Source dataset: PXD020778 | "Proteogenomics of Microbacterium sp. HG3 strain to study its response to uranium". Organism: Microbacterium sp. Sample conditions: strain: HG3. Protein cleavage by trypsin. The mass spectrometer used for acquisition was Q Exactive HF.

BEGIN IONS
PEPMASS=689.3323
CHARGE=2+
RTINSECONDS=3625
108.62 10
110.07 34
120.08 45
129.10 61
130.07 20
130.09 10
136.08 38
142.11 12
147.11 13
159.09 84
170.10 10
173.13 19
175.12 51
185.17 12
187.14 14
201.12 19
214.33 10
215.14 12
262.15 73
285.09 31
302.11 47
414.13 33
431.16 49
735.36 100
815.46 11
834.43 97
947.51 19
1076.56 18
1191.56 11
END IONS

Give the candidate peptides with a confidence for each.
* WDEIVSTVADSR [90%]

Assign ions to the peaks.
Imm-W at 159.09; int. TV-CO at 173.13; y1 at 175.12; int. TV at 201.12; y2 at 262.15; b2 at 302.11; b3 at 431.16; y7 at 735.36; y8 at 834.43; y9 at 947.51; y10 at 1076.56; y11 at 1191.56

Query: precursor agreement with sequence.
The calculated m/z is 689.3359, so the error is -5.2 ppm.

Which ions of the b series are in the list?
b2 and b3.

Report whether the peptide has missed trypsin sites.
No, none.

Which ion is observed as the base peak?
Assignment for m/z 735.36: y7, i.e. the last 7 residues (STVADSR), charge 1+.